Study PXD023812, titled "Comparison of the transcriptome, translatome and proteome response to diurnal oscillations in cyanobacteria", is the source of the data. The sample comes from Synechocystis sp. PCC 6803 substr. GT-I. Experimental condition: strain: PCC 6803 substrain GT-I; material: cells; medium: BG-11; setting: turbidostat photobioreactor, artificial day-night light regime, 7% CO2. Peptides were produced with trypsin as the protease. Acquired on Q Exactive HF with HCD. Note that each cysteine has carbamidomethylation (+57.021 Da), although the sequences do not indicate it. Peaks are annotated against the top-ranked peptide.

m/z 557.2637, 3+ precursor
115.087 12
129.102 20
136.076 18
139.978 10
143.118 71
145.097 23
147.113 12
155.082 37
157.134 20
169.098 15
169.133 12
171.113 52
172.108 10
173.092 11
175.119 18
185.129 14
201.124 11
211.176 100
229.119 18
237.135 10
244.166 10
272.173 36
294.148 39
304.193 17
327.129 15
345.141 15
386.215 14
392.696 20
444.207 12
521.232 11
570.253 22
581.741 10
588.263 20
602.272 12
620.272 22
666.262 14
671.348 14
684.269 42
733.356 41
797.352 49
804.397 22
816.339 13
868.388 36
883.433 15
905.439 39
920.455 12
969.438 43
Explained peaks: 129.102: y1-H2O | 143.118: a2 | 147.113: y1 | 171.113: b2 | 294.148: y2 | 345.141: int AGTD | 444.207: b5 | 570.253: b7-H2O | 588.263: b7 | 620.272: y5-CH4SO | 666.262: y5-H2O | 684.269: y5 | 733.356: y6-CH4SO | 797.352: y6 | 804.397: y7-CH4SO | 868.388: y7 | 905.439: y8-CH4SO | 969.438: y8
Best hit: VAGTDSGITALQM[Oxidation]DM[Oxidation]K
ID confidence: 0.99
PTMs: oxidation on M13 and oxidation on M15
Molecular formula: C67H116N18O27S2
Calculated mass: 1668.7699 Da
Bond coverage: 9 of 15
Taxon: Synechocystis sp.
Residues the ladder does not order: V1-A2, G3-D5, S6-G7, Q12-D14